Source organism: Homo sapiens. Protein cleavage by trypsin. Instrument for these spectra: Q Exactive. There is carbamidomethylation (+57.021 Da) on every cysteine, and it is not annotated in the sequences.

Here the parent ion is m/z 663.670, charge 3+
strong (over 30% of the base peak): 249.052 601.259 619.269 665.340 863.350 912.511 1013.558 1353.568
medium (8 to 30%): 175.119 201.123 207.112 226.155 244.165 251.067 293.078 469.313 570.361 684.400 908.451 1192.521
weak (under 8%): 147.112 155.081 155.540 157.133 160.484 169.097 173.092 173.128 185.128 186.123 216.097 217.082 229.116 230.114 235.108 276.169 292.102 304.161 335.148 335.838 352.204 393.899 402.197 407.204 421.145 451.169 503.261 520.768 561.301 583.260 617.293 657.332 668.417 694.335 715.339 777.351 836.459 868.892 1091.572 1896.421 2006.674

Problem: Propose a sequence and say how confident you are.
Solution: GKSESQMDITDINTPKPK (99%)

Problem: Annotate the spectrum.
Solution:
y1: 147.11
y2: 244.17
y4: 469.31
y5: 570.36
y6: 684.40
y8: 912.51
y9: 1013.56
b2: 186.12
b4: 402.20
b6: 617.29
b8: 863.35
b11: 1192.52
y2-H2O: 226.16
b2-NH3: 169.10